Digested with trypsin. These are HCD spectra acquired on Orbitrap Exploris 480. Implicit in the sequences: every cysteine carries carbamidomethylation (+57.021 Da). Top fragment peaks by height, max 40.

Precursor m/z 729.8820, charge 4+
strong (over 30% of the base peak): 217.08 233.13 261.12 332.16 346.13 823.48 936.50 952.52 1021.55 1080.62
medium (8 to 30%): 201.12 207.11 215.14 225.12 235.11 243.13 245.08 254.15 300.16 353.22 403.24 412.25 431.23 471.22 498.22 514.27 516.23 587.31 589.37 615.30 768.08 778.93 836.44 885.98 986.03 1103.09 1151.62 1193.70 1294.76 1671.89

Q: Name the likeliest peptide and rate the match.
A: TDELGVPYAVTVDFDTIKEPHTVTLR
P(correct): 0.99

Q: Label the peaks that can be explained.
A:
| m/z | ion |
|---|---|
| 589.37 | y(5) |
| 823.48 | y(7) |
| 412.25 | y(7)++ |
| 952.52 | y(8) |
| 1080.62 | y(9) |
| 1193.70 | y(10) |
| 1294.76 | y(11) |
| 778.93 | y(13)++ |
| 1671.89 | y(14) |
| 836.44 | y(14)++ |
| 885.98 | y(15)++ |
| 936.50 | y(16)++ |
| 986.03 | y(17)++ |
| 1021.55 | y(18)++ |
| 1103.09 | y(19)++ |
| 1151.62 | y(20)++ |
| 768.08 | y(20)+++ |
| 217.08 | b(2) |
| 346.13 | b(3) |
| 516.23 | b(5) |
| 615.30 | b(6) |
| 403.24 | y(7)-H2O++ |
| 498.22 | b(5)-H2O |
| 587.31 | a(6) |
| 201.12 | internal-VT |
| 207.11 | internal-YA-CO |
| 215.14 | internal-TI |
| 225.12 | internal-EL-H2O |
| 233.13 | internal-PY-CO |
| 235.11 | internal-YA |
| 243.13 | internal-EL |
| 245.08 | internal-DE |
| 254.15 | internal-GVP |
| 261.12 | internal-PY |
| 300.16 | internal-ELG |
| 332.16 | internal-PYA |
| 431.23 | internal-VPYA |